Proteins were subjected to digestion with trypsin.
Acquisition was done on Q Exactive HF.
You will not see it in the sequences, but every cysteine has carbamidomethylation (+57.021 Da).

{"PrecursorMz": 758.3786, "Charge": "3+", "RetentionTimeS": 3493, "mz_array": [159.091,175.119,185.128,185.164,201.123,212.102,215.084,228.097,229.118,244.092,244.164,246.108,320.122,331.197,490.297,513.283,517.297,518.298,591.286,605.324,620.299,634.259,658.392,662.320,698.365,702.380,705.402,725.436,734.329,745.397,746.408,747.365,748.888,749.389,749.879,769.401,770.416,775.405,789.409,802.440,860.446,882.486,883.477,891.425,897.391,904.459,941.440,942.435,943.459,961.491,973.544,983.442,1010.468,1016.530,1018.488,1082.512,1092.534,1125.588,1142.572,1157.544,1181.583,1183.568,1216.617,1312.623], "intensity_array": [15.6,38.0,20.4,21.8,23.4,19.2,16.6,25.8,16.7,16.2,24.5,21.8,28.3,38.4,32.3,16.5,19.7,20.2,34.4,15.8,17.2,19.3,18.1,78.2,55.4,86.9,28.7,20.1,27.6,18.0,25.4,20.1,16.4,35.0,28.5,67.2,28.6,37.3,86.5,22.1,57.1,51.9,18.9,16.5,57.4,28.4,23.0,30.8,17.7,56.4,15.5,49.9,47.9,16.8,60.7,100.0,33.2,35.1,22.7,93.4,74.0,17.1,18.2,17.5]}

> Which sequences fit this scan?
1) VIYHPEEDVVMTASPDTTIR (prob. 99%)

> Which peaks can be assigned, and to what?
1082.512 b9, 702.380 y6, 789.409 y7, 1181.583 b10, 860.446 y8, 961.491 y9, 983.442 b8, 175.119 y1, 1092.534 y10, 490.297 y4, 185.164 a2, 1312.623 b11, 513.283 b4, 605.324 y5